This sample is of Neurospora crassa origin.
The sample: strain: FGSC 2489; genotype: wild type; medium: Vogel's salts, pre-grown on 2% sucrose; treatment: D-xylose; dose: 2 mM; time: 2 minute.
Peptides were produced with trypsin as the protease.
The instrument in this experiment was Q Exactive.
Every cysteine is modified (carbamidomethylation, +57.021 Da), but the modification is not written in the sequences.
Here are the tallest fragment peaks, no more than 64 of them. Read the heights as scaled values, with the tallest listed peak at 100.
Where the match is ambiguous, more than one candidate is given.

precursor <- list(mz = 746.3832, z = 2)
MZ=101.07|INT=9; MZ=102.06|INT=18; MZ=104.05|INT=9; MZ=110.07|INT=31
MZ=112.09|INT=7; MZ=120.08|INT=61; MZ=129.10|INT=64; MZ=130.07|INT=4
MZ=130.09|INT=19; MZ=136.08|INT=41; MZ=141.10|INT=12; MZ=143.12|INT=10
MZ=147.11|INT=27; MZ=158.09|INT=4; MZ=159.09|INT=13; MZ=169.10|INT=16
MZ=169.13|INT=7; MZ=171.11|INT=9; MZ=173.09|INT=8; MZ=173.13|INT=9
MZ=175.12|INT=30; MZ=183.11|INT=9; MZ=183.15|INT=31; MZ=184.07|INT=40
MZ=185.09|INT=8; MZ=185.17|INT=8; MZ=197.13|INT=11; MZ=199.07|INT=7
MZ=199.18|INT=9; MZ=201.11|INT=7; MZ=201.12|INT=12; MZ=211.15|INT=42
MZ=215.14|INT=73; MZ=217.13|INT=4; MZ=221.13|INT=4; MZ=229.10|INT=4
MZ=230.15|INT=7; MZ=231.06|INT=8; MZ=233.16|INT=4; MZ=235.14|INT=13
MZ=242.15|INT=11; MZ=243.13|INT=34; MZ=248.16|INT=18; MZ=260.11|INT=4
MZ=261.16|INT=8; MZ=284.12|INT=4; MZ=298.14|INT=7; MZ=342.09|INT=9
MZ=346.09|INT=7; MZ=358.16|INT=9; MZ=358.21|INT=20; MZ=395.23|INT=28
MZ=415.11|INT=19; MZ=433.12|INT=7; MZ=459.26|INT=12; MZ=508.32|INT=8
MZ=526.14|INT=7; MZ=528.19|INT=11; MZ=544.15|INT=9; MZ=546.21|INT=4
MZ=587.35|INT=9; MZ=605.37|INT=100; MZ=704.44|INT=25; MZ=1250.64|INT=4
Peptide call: IEDDDSIVPLFTK
Probability correct: 99%
Alternative assignments: none
Formula: C67H106N14O24
Calculated monoisotopic mass: 1490.7504 Da
Matched intensity: 50%
Cleavages seen: 8 of 12
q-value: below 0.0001
From protein: Ubiquitin conjugation factor E4 (NCU03357, V5IN07)
Organism: Neurospora crassa
Precursor neutral mass: 1490.752 Da
Order not shown by the fragments: I1-E2, D4-I7
Assigned peaks: 147.11 (y(1)) | 248.16 (y(2)) | 395.23 (y(3)) | 508.32 (y(4)) | 605.37 (y(5)) | 704.44 (y(6)) | 243.13 (b(2)) | 358.16 (b(3)) | 129.10 (y(1)-H2O) | 130.09 (y(1)-NH3) | 230.15 (y(2)-H2O) | 587.35 (y(5)-H2O) | 215.14 (a(2)) | 346.09 (int. DDD) | 358.21 (int. PLF) | 433.12 (int. DDDS) | 459.26 (int. PLFT) | 102.06 (imm E) | 120.08 (imm F)